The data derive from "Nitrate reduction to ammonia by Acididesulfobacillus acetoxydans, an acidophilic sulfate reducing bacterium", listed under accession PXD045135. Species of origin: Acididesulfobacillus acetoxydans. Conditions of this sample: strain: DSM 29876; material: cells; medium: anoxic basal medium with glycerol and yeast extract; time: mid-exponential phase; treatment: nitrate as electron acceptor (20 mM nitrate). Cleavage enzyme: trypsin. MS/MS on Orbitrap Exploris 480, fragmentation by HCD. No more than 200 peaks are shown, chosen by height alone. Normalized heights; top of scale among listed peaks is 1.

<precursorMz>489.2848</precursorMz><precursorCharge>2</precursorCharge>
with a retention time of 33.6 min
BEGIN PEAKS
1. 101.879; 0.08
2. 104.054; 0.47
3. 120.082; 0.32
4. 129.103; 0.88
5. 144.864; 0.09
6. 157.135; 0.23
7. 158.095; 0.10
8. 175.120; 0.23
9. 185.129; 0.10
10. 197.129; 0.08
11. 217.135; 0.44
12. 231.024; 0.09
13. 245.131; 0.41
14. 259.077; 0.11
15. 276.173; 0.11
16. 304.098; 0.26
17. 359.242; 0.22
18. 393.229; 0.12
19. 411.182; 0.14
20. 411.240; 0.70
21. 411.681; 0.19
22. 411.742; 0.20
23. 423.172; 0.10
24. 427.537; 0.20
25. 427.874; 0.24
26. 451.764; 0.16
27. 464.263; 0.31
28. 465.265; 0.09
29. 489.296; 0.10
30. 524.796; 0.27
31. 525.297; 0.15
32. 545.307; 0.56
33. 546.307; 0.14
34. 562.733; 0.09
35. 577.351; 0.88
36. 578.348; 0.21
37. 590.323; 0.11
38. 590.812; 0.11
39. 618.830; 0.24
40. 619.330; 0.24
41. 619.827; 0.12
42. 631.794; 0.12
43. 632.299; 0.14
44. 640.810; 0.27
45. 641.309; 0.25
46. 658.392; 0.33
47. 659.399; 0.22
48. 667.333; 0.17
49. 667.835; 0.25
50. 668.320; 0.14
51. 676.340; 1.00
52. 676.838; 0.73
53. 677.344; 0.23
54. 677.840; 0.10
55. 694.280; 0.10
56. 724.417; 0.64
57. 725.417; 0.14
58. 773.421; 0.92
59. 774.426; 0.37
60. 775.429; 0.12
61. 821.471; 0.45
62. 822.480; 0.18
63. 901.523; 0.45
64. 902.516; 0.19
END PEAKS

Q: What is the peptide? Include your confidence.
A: GVPFLAFAR
Confidence in the match: firm
Other candidates: n/a

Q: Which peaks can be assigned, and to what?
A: 120.08: immonium F, 129.10: a2, 158.10: y1-NH3, 175.12: y1, 393.23: y3, 411.24: y7++, 411.74: y7++ isotope, 464.26: y4, 465.27: y4 isotope, 577.35: y5, 578.35: y5 isotope, 724.42: y6, 725.42: y6 isotope, 821.47: y7, 822.48: y7 isotope

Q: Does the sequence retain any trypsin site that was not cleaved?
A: Zero missed sites.

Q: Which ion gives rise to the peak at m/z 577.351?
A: The peak at m/z 577.351 is the ion y5, which here means the last 5 residues (LAFAR), charge 1+.

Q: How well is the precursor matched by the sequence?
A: theoretical_mz=489.2820; error=+5.7 ppm.

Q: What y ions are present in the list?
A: y1, y3, y4, y5, y6 and y7.